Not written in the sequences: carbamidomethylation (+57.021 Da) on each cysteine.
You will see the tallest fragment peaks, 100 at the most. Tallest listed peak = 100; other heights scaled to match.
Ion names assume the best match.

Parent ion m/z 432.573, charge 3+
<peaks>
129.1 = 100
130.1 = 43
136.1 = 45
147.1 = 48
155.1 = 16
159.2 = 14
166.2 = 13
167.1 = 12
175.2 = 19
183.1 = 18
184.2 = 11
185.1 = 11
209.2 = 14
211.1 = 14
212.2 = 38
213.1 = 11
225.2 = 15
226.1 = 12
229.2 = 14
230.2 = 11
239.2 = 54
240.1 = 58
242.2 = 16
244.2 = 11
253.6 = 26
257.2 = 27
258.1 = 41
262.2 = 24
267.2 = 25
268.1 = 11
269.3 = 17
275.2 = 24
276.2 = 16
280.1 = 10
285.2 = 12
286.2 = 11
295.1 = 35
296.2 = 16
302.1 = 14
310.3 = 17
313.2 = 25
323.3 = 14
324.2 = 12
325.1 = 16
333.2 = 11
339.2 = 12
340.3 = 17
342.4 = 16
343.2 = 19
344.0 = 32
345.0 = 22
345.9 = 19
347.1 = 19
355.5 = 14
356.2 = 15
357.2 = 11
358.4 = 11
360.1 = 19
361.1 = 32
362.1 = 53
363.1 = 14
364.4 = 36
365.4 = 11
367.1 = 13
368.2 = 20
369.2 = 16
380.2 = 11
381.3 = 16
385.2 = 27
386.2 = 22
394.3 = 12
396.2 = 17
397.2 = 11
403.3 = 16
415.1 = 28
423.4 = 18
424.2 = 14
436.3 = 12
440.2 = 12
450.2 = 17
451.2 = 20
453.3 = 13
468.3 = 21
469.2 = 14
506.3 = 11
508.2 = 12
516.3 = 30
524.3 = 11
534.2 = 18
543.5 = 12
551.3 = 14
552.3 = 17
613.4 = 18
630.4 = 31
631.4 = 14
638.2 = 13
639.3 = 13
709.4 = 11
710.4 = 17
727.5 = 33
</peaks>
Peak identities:
ion	m/z
y1	147.1
y2	275.2
y3	403.3
y4	516.3
y5	630.4
y6	727.5
y6++	364.4
b5	468.3
b6++	285.2
y3-H2O	385.2
b2-H2O	239.2
b2-NH3	240.1
a2	229.2
y1-H2O or b2++	129.1
b2 or y2-H2O	257.2
y5 13C	631.4
Call: QKPGGTPNLQQK
Confidence: 0.99
Molecular formula: C55H94N18O18
Bond coverage: 7 of 11
From protein: Inactive tyrosine-protein kinase PRAG1 (PRAG1, Q86YV5)
Protein's organism: Homo sapiens
Measured neutral mass: 1294.697 Da

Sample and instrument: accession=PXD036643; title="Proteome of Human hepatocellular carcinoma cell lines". The sample was obtained from Homo sapiens. Sample details: run type: fraction series; strain: HCCLM3; material: cultured cells; health: hepatocellular carcinoma; medium: DMEM with 10% fetal bovine serum; extract: whole-cell lysate tryptic peptides, high-pH reversed-phase fractionated; fraction: 3. Digest: trypsin. Instrument: Q Exactive HF, HCD. Low-resolution MS/MS; allow 0.5 m/z on fragment masses.